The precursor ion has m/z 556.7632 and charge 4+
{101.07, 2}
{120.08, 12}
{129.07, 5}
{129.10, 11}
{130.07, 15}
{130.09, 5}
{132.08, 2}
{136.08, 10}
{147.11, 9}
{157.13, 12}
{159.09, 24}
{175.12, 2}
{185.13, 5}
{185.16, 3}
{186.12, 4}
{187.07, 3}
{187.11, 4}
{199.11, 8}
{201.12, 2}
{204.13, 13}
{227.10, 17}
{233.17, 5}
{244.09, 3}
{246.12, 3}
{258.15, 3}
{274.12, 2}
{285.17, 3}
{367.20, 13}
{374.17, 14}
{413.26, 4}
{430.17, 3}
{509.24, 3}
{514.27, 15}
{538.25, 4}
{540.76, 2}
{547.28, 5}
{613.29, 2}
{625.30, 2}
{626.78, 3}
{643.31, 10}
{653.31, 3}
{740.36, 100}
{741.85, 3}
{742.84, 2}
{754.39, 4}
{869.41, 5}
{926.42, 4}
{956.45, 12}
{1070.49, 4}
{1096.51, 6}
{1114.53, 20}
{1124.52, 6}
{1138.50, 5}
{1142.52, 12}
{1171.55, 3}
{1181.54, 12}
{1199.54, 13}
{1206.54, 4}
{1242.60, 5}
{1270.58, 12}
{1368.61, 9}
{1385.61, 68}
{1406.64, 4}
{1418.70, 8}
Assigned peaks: 740.36 [y6+], 1385.61 [b13+], 159.09 [imm W], 1114.53 [a10+], 227.10 [internal PE], 514.27 [y4+], 374.17 [internal PEF], 367.20 [y3+], 1199.54 [b11+], 204.13 [y2+], 1142.52 [b10+], 1181.54 [b11-H2O+], 120.08 [imm F], 1270.58 [b12+], 956.45 [b9+], 129.10 [y1-H2O+], 643.31 [y5+], 136.08 [imm Y], 147.11 [y1+], 199.11 [internal PE-CO], 1124.52 [b10-H2O+], 1242.60 [a12+], 869.41 [b8+], 130.09 [y1-NH3+], 129.07 [b2+], 187.11 [y2-NH3+], 413.26 [b4+], 186.12 [y2-H2O+], 754.39 [b7+], 244.09 [internal GAD], 1171.55 [a11+], 285.17 [b3+], 246.12 [internal SW-CO], 430.17 [internal WGAD], 187.07 [internal AD], 274.12 [internal SW], 625.30 [y5-H2O+], 101.07 [a2+], 742.84 [b14++]
Peptide: AGRKPEDDSWGADVPEFYGK
Match probability: 99%
Mods: none; Elemental formula: C99H142N26O33; Calculated mass: 2223.0233 Da; Error: +0.2 ppm; Share of listed intensity explained: 80%; Bonds covered: 16 of 19; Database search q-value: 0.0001; Protein match: scyllo-inositol 2-dehydrogenase (NADP(+)) IolW (iolW, O32223); Position in protein: 270-289; Protein's organism: Bacillus subtilis; Observed mass: 2223.024 Da

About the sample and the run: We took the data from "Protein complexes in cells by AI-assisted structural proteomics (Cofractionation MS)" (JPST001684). The sample under study is from Bacillus subtilis subsp. subtilis str. 168. Conditions of this sample: strain: 168. Digestion enzyme: trypsin. The peptides were measured on Q Exactive.